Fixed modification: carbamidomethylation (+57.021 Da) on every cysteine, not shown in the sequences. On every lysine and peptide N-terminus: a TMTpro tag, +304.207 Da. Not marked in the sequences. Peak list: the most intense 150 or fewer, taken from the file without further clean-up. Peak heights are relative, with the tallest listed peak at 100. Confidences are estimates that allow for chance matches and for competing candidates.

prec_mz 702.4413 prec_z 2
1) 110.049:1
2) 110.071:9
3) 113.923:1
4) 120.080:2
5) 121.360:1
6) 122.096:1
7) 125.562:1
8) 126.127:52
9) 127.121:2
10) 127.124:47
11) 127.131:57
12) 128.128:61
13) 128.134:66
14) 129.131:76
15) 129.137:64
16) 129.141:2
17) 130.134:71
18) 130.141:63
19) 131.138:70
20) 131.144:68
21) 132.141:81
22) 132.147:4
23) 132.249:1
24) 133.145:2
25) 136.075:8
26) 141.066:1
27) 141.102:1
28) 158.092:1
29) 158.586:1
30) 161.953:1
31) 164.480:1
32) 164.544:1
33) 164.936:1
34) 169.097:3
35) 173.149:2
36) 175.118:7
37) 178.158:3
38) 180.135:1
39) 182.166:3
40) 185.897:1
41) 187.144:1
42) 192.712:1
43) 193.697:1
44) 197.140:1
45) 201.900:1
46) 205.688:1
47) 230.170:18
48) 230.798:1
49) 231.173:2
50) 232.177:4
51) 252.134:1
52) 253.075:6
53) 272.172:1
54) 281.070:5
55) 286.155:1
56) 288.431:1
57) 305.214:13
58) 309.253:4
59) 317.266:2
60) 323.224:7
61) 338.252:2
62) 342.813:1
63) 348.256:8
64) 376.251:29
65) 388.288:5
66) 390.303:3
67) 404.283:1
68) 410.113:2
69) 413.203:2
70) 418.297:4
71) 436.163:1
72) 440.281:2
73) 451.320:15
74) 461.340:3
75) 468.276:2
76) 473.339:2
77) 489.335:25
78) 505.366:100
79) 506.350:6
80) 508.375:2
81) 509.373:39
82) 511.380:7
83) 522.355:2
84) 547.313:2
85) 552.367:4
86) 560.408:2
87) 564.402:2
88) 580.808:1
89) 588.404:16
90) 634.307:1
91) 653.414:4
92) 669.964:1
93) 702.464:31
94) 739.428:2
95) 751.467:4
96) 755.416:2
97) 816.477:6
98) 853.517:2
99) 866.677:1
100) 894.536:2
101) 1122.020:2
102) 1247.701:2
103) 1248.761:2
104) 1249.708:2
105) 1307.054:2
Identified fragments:
126.127 → tag reporter
127.121 → tag reporter
127.124 → tag reporter
127.131 → tag reporter
128.128 → tag reporter
128.134 → tag reporter
129.131 → tag reporter
129.137 → tag reporter
129.141 → tag reporter
130.134 → tag reporter
130.141 → tag reporter
131.138 → tag reporter
131.144 → tag reporter
132.141 → tag reporter
132.147 → tag reporter
133.145 → tag reporter
136.075 → imm. Y
305.214 → cleaved tag
348.256 → a1+
376.251 → b1+
451.320 → y1+
461.340 → a2+
489.335 → b2+
552.367 → y2+
560.408 → a3+
588.404 → b3+
653.414 → y3+
751.467 → b4+
816.477 → y4+
Top hit: AIVYTTK
Match probability: 0.98
Alternatives: -
Elemental formula: C53[13C]14H112N10[15N]4O17; Theoretical neutral mass: 1402.8681 Da; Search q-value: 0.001; Source protein: DNA-directed RNA polymerase I subunit RPA1 (Polr1a, O35134); Species: Mus musculus; Observed mass: 1402.868 Da

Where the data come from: Material from Mus musculus was analysed. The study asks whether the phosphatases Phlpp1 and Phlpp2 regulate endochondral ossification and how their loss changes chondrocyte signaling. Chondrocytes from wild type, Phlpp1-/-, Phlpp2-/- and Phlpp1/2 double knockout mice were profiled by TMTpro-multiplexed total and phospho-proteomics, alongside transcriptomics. Experimental condition: material: chondrocytes; extract: total protein (unenriched); fraction: 05. Proteolysis was carried out with trypsin. The spectra were recorded on Orbitrap Fusion Lumos.